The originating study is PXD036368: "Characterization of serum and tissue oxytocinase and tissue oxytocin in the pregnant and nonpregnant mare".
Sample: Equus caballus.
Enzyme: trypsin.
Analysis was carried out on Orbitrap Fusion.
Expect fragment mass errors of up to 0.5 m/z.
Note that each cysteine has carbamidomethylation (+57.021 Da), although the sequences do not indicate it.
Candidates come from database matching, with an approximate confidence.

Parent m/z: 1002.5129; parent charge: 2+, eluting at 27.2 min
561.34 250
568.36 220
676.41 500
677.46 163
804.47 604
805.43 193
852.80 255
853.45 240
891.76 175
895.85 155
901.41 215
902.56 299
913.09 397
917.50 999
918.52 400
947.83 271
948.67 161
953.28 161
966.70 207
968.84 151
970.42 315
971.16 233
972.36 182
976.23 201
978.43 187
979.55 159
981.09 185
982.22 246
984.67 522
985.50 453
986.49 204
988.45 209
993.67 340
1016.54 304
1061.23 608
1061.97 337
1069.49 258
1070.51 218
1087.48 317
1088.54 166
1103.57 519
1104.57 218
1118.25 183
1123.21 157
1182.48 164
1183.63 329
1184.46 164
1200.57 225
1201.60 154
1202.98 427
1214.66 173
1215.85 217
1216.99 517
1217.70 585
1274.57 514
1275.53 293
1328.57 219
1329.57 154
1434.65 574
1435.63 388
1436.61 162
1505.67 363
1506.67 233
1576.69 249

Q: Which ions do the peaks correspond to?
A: [(561.34, "y5"), (676.41, "y6 +D"), (804.47, "y7 +Q"), (917.50, "y8 +L"), (1016.54, "y9 +V"), (1103.57, "y10 +S"), (1217.70, "y11 +N"), (1274.57, "y12 +G"), (1434.65, "y13 +C"), (1505.67, "y14 +A"), (1576.69, "y15 +A"), (852.80, "y16^2 +Q"), (902.56, "y17^2 +V"), (901.41, "b9"), (988.45, "b10 +S"), (1087.48, "b11 +V"), (1200.57, "b12 +L"), (1328.57, "b13 +Q"), (970.42, "b10-H2O"), (1069.49, "b11-H2O"), (1182.48, "b12-H2O"), (993.67, "prec-H2O^2"), (677.46, "y6+i"), (805.43, "y7+i"), (918.52, "y8+i"), (1088.54, "b11+i"), (1104.57, "y10+i"), (1201.60, "b12+i"), (1275.53, "y12+i"), (1329.57, "b13+i"), (1435.63, "y13+i"), (1506.67, "y14+i")]

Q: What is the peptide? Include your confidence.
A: VTVQAACGNSVLQDSTVVR (firm)

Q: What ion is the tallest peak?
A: Assignment for m/z 917.50: y8, i.e. the last 8 residues (LQDSTVVR), charge 1+.

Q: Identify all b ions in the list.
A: b9, b10, b11, b12 and b13.

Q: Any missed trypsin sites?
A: Zero.